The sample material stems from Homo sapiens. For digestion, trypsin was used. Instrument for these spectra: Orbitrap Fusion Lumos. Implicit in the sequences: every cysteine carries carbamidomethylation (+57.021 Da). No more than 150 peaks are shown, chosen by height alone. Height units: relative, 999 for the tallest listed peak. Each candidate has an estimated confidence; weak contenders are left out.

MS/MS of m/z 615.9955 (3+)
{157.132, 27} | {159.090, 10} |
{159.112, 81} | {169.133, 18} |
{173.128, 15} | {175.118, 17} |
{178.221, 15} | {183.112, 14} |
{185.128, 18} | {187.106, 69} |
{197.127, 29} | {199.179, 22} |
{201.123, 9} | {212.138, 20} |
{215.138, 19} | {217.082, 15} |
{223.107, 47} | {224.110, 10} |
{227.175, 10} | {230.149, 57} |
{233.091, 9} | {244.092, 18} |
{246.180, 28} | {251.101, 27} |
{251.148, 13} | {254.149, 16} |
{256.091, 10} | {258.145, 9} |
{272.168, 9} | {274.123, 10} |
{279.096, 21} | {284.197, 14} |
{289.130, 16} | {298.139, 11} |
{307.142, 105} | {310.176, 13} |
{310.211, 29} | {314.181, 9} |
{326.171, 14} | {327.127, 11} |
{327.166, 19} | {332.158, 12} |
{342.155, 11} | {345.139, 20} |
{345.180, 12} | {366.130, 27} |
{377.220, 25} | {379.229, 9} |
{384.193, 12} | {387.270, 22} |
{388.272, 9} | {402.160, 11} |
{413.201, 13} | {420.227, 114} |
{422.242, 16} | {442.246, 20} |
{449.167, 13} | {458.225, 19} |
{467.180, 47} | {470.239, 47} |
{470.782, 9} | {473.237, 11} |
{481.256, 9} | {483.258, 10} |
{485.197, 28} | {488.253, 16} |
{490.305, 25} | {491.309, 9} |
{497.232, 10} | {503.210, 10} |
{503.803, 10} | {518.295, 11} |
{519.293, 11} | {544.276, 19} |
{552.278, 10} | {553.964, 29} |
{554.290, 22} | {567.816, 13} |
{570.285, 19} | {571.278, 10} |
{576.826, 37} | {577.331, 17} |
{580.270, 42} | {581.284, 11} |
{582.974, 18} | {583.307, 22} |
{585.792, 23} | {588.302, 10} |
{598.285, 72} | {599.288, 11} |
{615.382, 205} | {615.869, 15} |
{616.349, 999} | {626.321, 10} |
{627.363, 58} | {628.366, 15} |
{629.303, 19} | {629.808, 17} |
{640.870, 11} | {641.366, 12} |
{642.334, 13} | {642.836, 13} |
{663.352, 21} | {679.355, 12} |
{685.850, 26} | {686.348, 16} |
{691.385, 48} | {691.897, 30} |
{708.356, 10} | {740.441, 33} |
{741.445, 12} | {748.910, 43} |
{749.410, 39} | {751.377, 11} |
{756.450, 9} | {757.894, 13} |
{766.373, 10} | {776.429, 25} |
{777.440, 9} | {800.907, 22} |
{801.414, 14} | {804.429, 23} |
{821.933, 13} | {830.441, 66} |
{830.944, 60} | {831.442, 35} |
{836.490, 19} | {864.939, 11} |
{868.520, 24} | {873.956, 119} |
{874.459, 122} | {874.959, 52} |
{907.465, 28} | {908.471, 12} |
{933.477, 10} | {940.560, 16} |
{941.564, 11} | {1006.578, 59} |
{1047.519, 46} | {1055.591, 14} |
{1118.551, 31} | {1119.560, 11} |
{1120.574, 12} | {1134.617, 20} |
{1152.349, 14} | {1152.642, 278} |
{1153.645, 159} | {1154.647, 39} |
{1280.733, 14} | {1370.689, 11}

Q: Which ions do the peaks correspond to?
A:
y2 +VK	246.180
y3 +M	377.220
y4 +L	490.305
y5 +H	627.363
y5^2	314.181
y6 +L	740.441
y8 +SL	940.560
y8^2	470.782
y9 +D	1055.591
y10 +P	1152.642
y10^2	576.826
y11 +K	1280.733
y11^2	640.870
y13^2 +DT	748.910
y14^2 +Y	830.441
y14^3	553.964
y15^2 +S	873.956
y15^3	582.974
b2 +VS	187.106
b9^2	497.232
b14^2	800.907
y10-H2O	1134.617
y10-H2O^2	567.816
y14-NH3^2	821.933
y15-H2O^2	864.939
b3-H2O	332.158
a2	159.112
internal-SYD	366.130
internal-PDSL	413.201
internal-HLMV	481.256
y4 M+1	491.309
y10^2 M+1	577.331
y15^3 M+1	583.307
y5 M+1	628.366
y11^2 M+1	641.366
y6 M+1	741.445
y13^2 M+1	749.410
b14^2 M+1	801.414
y14^2 M+1	830.944
y14^2 M+2	831.442
y15^2 M+1	874.459
y15^2 M+2	874.959
y8 M+1	941.564
y10 M+1	1153.645
y10 M+2	1154.647

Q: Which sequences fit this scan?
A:
1. VSYDTKPDSLLHLMVK (99%)
Likely interfering peptide: LADQIFAYYK/2 at m/z 616.32, with b2 185.128, y2 310.176, y3 473.237, y4 544.276, y6 804.429, y8 1047.519, y9 1118.551